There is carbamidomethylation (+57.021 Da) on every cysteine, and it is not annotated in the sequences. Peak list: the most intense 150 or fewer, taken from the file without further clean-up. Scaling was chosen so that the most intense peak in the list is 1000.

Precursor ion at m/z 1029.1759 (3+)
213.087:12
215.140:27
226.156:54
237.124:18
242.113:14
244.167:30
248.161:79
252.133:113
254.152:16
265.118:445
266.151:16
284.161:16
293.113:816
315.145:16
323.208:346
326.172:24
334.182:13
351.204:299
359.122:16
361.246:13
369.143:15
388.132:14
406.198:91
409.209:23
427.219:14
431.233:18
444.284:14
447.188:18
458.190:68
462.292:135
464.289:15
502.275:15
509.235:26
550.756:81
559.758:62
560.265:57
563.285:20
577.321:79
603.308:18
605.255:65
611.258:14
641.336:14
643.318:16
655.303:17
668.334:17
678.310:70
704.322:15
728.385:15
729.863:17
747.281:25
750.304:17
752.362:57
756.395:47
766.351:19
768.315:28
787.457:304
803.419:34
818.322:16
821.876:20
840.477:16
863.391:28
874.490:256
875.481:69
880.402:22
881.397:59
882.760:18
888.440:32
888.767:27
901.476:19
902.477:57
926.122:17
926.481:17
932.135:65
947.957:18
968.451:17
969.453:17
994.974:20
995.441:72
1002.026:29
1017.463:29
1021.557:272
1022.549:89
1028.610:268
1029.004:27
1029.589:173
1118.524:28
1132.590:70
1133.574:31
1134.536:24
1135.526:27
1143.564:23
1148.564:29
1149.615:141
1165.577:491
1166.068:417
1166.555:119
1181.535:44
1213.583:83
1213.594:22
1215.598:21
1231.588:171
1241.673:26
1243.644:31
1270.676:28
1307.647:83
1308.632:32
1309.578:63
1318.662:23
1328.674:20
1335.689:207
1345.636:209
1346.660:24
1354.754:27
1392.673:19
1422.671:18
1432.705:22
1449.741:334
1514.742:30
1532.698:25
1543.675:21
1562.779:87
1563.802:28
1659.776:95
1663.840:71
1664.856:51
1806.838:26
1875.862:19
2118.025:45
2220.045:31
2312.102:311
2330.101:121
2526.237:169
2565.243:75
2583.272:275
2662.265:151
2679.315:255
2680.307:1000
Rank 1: YELPGPVPDDTTHTINWQFSPIDTLTK
Conf.: firm
Other candidates: none found
Mods: none
Theoretical neutral mass: 3084.5080 Da
Precursor error: -0.7 ppm
Share of listed intensity explained: 58%
From protein: Nucleoporin POM152 (SMACR_03501, A0A8S8ZKJ1)
Protein's organism: Sordaria macrospora
Peak labels:
m/z 2680.307: y24
m/z 293.113: b2
m/z 1165.577: y20²⁺
m/z 265.118: a2
m/z 1166.068: y20²⁺ isotope
m/z 1449.741: y12
m/z 2312.102: y20-H2O
m/z 787.457: y7
m/z 351.204: int. PGPV
m/z 2583.272: y23
m/z 1021.557: y9
m/z 874.490: y8
m/z 1335.689: y11
m/z 2526.237: y22
m/z 1149.615: y10
m/z 462.292: y4
m/z 252.133: int. PGP
m/z 406.198: b3
m/z 248.161: y2
m/z 577.321: y5
m/z 2565.243: y23-H2O
m/z 1132.590: y10-NH3
m/z 756.395: b7
m/z 1002.026: y17²⁺
m/z 215.140: int. TI
m/z 326.172: int. PID
m/z 409.209: int. PVPD
m/z 1318.662: y11-NH3
m/z 1432.705: y12-NH3
m/z 563.285: int. PGPVPD
m/z 1422.671: b13
m/z 254.152: int. GPV
m/z 315.145: int. WQ
m/z 502.275: y9-H2O²⁺
m/z 444.284: y4-H2O
m/z 427.219: int. PIDT
m/z 361.246: y3
m/z 213.087: int. PD

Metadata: Source species: Sordaria macrospora. Proteins were digested with trypsin. Spectra were acquired on Q Exactive HF. Multiply charged fragments may be listed at their singly charged m/z, since the data were charge-deconvoluted.